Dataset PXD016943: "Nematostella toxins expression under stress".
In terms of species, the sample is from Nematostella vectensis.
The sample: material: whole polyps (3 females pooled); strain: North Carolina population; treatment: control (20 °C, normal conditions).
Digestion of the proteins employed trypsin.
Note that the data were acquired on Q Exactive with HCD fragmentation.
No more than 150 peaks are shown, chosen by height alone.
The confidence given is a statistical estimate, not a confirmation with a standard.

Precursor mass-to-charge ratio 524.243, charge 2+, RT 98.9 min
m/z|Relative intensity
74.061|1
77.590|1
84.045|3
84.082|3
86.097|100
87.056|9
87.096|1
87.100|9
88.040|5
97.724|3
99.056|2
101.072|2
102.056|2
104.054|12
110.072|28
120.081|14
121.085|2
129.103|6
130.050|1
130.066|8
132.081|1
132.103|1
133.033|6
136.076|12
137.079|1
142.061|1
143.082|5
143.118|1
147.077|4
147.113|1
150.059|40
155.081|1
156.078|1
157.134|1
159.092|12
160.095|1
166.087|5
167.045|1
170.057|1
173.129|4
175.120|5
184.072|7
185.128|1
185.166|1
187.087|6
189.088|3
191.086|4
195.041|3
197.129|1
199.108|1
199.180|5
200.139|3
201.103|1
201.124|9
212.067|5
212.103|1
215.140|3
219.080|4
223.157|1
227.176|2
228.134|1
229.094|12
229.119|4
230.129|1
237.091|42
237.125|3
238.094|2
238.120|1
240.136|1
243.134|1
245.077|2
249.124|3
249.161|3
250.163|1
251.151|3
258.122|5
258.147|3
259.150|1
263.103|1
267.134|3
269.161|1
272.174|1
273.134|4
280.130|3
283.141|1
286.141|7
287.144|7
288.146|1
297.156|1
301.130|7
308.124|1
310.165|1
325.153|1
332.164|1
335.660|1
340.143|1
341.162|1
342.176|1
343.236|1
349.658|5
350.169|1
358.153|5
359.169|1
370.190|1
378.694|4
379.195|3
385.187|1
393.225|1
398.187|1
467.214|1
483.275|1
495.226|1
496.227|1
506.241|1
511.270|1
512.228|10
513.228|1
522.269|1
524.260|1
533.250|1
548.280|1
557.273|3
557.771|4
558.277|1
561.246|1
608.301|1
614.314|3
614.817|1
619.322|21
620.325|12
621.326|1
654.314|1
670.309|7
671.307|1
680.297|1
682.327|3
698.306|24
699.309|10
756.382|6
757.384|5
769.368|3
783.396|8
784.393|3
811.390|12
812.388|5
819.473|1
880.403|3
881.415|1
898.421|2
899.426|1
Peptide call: HYGPGWLSM
Assignment confidence: 0.98
PTMs: none
Calculated monoisotopic mass: 1046.4644 Da
Matched intensity: 55%
Bond coverage: 6 of 8
From protein: Peptidyl-prolyl cis-trans isomerase (NEMVEDRAFT_v1g215109, A7SNV4)
Location: 124-132
Species: Nematostella vectensis
Neutral mass: 1046.471 Da
Peptide ends: one end was not made by the enzyme
Matched peaks: 150.059: y1, 237.091: y2, 301.130: b2, 358.153: b3, 512.228: b5, 698.306: b6, 349.658: b6(2+), 811.390: b7, 898.421: b8, 219.080: y2-H2O, 332.164: y3-H2O, 340.143: b3-H2O, 680.297: b6-H2O, 273.134: a2, 670.309: a6, 783.396: a7, 155.081: int GP, 173.129: int LS-CO, 201.124: int LS, 212.103: int GPG, 341.162: int PGW, 86.097: imm L/I, 104.054: imm M, 110.072: imm H, 136.076: imm Y, 159.092: imm W, 87.100: imm L/I isotope, 137.079: imm Y isotope, 160.095: imm W isotope, 238.094: y2 isotope, 513.228: b5 isotope, 671.307: a6 isotope, 699.309: b6 isotope, 784.393: a7 isotope, 812.388: b7 isotope, 899.426: b8 isotope